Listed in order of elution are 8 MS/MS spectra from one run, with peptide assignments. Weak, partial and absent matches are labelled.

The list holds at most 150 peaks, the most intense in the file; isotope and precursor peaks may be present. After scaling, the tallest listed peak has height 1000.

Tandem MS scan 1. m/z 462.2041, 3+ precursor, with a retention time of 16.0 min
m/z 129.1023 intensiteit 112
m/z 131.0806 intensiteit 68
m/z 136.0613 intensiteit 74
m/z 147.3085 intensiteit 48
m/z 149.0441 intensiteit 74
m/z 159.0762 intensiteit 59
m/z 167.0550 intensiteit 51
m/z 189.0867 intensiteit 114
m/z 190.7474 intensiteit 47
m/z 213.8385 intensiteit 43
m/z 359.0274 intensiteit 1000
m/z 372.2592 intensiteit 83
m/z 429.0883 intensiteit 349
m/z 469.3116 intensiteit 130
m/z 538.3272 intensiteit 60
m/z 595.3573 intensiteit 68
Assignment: ASEDTTSGS(+79.97)PPKK (leaning, 80%)
Labelled peaks: 372.2592 is y3, 469.3116 is y4, 159.0762 is b2, 129.1023 is y1-H2O, 538.3272 is y5-H3PO4, 595.3573 is y6-H3PO4, 131.0806 is a2

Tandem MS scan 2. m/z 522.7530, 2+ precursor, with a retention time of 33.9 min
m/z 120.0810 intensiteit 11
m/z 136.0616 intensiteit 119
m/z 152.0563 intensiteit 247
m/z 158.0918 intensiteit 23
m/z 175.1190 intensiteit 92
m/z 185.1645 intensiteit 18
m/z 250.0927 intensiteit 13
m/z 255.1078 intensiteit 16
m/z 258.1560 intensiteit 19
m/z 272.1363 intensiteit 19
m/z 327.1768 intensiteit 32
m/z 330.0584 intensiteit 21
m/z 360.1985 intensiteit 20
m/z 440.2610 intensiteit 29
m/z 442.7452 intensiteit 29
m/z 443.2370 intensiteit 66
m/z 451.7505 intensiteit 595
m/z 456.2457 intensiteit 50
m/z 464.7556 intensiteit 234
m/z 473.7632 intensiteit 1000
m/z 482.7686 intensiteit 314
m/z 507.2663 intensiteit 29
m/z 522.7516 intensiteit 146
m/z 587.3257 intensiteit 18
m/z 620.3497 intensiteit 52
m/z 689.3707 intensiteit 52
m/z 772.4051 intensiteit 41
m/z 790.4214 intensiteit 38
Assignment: RTS(+79.97)LFANR (confident, 99%)
Labelled peaks: 175.1190 is y1, 360.1985 is y3, 507.2663 is y4, 620.3497 is y5, 258.1560 is b2, 158.0918 is y1-NH3, 272.1363 is y2-NH3, 689.3707 is y6-H3PO4, 790.4214 is y7-H3PO4, 327.1768 is b3-H3PO4, 440.2610 is b4-H3PO4, 587.3257 is b5-H3PO4, 772.4051 is b7-H3PO4, 473.7632 is prec-H3PO4²⁺, 522.7516 is prec²⁺, 120.0810 is immonium F

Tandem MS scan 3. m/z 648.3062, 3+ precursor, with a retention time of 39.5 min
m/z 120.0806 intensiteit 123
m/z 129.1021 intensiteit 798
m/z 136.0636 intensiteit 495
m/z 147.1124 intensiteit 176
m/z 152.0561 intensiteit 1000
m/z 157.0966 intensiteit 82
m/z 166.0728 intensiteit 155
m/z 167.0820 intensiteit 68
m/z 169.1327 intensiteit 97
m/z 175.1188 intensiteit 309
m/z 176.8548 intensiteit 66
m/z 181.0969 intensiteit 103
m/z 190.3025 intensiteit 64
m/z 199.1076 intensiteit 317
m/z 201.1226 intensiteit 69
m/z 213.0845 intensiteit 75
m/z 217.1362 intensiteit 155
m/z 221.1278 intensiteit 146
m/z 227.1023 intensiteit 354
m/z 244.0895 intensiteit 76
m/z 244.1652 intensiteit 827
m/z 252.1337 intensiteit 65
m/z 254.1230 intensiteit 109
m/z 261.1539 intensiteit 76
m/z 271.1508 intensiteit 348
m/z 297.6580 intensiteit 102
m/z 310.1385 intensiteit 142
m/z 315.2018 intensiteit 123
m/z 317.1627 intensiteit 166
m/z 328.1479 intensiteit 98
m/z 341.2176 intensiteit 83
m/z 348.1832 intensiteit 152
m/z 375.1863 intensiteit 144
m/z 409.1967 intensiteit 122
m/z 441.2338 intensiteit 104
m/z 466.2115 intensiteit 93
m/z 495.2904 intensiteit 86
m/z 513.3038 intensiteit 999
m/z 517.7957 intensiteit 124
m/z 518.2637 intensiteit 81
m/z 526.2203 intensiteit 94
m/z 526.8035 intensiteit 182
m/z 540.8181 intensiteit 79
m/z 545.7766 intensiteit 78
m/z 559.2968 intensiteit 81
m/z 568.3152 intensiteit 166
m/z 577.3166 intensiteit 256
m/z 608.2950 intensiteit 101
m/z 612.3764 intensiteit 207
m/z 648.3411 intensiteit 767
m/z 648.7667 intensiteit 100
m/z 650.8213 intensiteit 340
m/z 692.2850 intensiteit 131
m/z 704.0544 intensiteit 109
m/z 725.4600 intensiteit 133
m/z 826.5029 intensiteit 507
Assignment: NRS(+79.97)S(+79.97)GKTPETLVPTAPK (doubtful, 35%); alternatively NRS(+79.97)SGKT(+79.97)PETLVPTAPK (doubtful, 35%); alternatively NRSS(+79.97)GKT(+79.97)PETLVPTAPK (doubtful, 30%)
Labelled peaks for the first candidate: 147.1124 is y1, 244.1652 is y2, 315.2018 is y3, 513.3038 is y5, 612.3764 is y6, 725.4600 is y7, 826.5029 is y8, 526.8035 is y10²⁺, 271.1508 is b2, 129.1021 is y1-H2O, 495.2904 is y5-H2O, 517.7957 is y10-H2O²⁺, 568.3152 is y11-H2O²⁺, 254.1230 is b2-NH3, 692.2850 is b6-H3PO4, 310.1385 is internal TPE-H2O, 328.1479 is internal TPE, 441.2338 is internal PETL

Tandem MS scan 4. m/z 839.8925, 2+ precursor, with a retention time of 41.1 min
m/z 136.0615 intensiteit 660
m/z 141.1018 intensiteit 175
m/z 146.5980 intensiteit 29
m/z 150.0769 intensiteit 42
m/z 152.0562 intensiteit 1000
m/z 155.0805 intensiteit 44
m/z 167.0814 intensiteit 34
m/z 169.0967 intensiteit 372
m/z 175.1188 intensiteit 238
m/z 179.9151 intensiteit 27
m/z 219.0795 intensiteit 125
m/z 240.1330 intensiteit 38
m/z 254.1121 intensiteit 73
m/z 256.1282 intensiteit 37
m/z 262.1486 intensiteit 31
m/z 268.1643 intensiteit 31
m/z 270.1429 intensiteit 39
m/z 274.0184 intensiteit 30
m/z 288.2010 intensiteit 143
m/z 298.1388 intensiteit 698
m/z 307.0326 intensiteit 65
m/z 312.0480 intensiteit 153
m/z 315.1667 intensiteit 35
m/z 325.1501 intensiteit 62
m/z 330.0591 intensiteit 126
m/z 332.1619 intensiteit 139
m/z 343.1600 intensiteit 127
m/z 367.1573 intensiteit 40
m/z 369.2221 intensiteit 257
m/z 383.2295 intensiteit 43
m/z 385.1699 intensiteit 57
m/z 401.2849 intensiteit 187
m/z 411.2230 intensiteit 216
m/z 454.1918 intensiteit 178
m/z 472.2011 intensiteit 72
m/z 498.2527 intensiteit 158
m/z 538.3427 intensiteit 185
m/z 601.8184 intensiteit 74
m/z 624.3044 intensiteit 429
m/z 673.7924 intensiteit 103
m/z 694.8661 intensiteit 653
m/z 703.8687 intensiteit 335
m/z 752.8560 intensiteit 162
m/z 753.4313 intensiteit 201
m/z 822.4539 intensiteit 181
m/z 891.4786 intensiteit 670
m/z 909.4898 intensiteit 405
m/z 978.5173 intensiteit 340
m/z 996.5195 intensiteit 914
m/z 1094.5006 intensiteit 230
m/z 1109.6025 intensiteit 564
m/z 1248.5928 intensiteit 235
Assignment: SSPAELSSS(+79.97)SQHLLR (fairly confident, 90%)
Labelled peaks: 175.1188 is y1, 288.2010 is y2, 401.2849 is y3, 538.3427 is y4, 753.4313 is y6, 1094.5006 is y9, 752.8560 is y13²⁺, 343.1600 is b4, 472.2011 is b5, 822.4539 is y7-H3PO4, 909.4898 is y8-H3PO4, 996.5195 is y9-H3PO4, 1109.6025 is y10-H3PO4, 703.8687 is y13-H3PO4²⁺, 254.1121 is b3-H2O, 325.1501 is b4-H2O, 454.1918 is b5-H2O, 315.1667 is a4, 256.1282 is internal SPA, 298.1388 is internal PAE, 385.1699 is internal SPAE, 411.2230 is internal PAEL, 498.2527 is internal PAELS

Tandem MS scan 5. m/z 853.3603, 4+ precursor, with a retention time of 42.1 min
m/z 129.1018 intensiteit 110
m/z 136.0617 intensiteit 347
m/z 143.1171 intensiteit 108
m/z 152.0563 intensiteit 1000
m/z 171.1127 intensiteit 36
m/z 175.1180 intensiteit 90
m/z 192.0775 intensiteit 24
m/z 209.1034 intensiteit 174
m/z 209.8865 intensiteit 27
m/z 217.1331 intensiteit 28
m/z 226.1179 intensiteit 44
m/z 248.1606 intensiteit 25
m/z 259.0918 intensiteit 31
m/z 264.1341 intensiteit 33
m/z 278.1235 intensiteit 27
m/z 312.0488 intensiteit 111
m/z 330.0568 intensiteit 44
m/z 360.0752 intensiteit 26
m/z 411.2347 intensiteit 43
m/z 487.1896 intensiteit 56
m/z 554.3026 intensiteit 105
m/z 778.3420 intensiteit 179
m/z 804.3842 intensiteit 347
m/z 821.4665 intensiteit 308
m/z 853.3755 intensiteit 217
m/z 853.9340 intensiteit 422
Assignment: AHS(+79.97)EKDQPPFGDSDDSVEADKSS(+79.97)PGIHLER (tentative, 40%); alternatively AHS(+79.97)EKDQPPFGDSDDS(+79.97)VEADKSSPGIHLER (doubtful, 5%); alternatively AHS(+79.97)EKDQPPFGDSDDSVEADKS(+79.97)SPGIHLER (doubtful, 5%)
Labelled peaks for the first candidate: 175.1180 is y1, 554.3026 is y4, 821.4665 is y7, 411.2347 is y7²⁺, 209.1034 is b2, 487.1896 is b8²⁺, 278.1235 is b3-H3PO4, 778.3420 is b7-H3PO4

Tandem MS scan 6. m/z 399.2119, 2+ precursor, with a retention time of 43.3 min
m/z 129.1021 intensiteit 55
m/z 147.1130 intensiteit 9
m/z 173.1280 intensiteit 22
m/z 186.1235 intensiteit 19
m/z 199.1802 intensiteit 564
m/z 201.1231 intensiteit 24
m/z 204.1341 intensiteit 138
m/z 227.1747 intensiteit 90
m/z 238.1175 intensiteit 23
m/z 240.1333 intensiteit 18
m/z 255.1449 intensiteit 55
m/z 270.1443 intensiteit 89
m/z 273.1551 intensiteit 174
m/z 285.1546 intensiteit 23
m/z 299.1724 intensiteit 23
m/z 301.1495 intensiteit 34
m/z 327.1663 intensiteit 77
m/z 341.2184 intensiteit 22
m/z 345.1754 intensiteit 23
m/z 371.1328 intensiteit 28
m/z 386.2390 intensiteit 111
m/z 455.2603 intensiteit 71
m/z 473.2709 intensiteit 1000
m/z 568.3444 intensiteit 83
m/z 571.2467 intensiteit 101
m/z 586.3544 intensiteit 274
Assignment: LLSIS(+79.97)GK (leaning, 70%); alternatively LLSLS(+79.97)GK (doubtful, 25%)
Labelled peaks for the first candidate: 147.1130 is y1, 204.1341 is y2, 371.1328 is y3, 571.2467 is y5, 227.1747 is b2, 129.1021 is y1-H2O, 186.1235 is y2-H2O, 273.1551 is y3-H3PO4, 386.2390 is y4-H3PO4, 473.2709 is y5-H3PO4, 586.3544 is y6-H3PO4, 199.1802 is a2, 173.1280 is internal LS-CO, 201.1231 is internal LS

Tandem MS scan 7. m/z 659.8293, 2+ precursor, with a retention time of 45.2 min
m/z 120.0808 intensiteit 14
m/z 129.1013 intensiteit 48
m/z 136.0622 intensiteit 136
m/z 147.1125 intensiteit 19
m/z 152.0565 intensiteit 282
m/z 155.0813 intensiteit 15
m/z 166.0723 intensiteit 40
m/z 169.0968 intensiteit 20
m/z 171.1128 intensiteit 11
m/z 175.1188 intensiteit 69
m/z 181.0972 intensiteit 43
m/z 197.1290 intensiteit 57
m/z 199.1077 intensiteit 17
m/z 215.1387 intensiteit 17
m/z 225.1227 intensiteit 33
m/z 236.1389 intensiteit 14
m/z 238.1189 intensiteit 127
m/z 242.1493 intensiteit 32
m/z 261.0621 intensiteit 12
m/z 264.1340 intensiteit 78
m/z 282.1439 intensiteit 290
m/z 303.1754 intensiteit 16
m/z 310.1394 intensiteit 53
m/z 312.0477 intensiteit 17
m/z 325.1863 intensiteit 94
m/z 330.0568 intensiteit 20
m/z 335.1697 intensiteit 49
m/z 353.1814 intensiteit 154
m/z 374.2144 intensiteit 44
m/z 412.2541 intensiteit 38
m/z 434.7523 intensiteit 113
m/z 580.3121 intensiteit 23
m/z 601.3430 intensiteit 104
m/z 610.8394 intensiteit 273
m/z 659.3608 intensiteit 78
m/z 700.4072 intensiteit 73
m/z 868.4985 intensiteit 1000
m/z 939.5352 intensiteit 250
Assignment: T(+79.97)PTAPAVNLAGAR (fairly confident, 90%); alternatively TPT(+79.97)APAVNLAGAR (doubtful, 5%)
Labelled peaks for the first candidate: 175.1188 is y1, 303.1754 is y3, 374.2144 is y4, 601.3430 is y6, 700.4072 is y7, 868.4985 is y9, 434.7523 is y9²⁺, 939.5352 is y10, 181.0972 is b2-H3PO4, 261.0621 is b2-H2O, 282.1439 is b3-H3PO4, 353.1814 is b4-H3PO4, 610.8394 is prec-H3PO4²⁺, 169.0968 is internal AP, 171.1128 is internal AV, 199.1077 is internal PT, 242.1493 is internal LAG

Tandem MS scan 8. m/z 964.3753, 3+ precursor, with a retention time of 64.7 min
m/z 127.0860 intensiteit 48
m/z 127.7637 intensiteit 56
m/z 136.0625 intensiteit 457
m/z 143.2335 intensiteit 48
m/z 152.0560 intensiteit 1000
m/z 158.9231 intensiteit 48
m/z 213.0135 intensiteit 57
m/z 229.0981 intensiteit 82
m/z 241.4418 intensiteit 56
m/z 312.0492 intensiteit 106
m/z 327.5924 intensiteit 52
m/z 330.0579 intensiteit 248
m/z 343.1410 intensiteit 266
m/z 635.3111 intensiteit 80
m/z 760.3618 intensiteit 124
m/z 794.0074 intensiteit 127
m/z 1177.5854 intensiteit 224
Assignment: S(+79.97)DSTNS(+79.97)EDNYVPMNPGSSTLLAM(+15.99)ER (doubtful, 10%); alternatively S(+79.97)DS(+79.97)TNSEDNYVPMNPGSSTLLAM(+15.99)ER (doubtful, 10%); alternatively SDS(+79.97)TNS(+79.97)EDNYVPMNPGSSTLLAM(+15.99)ER (doubtful, 10%); alternatively S(+79.97)DST(+79.97)NSEDNYVPMNPGSSTLLAM(+15.99)ER (doubtful, 5%)
Labelled peaks for the first candidate: 635.3111 is y5, 1177.5854 is y11, 760.3618 is y14²⁺

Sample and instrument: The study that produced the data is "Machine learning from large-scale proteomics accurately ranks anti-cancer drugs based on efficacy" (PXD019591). Sample source (organism): Homo sapiens. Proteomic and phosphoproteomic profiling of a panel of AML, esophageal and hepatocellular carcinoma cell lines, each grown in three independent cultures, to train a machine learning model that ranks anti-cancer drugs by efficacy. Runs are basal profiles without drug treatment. Sample details: material: cancer cell line. Proteolysis was carried out with trypsin. Instrument of acquisition: Q Exactive Plus.